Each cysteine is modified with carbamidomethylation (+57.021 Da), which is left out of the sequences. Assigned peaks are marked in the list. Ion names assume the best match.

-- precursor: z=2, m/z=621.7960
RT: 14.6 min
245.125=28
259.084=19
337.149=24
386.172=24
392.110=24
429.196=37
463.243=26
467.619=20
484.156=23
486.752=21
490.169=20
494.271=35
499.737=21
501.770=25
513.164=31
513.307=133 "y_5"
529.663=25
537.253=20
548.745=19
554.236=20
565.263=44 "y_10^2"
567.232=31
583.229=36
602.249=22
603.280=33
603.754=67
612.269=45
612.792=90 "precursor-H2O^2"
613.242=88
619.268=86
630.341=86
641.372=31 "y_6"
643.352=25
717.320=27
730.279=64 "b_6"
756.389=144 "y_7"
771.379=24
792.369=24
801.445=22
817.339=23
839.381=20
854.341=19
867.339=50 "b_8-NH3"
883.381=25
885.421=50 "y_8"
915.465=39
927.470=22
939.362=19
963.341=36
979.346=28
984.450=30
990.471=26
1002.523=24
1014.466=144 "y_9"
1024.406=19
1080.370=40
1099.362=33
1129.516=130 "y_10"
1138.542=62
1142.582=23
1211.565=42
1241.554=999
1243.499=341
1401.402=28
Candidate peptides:
1) IDEEDQPGALR, very high, 99%
Modified residues: none | Chemical formula: C51H83N15O21 | Intensity explained: 23% | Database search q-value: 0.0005 | Source protein: Uncharacterized protein (PDIGIT_LOCUS15199, A0A9W4UX54) | Position in protein: 223-233 | Species: Periconia digitata | Neutral mass: 1241.577 Da

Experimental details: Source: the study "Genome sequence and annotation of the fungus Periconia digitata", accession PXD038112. Derived from Periconia digitata. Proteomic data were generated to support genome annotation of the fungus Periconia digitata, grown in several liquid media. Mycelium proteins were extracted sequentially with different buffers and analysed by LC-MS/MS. Sample conditions: strain: Y3 (CNCM I-4278); material: mycelium. Digest: trypsin. These spectra were measured on timsTOF Pro.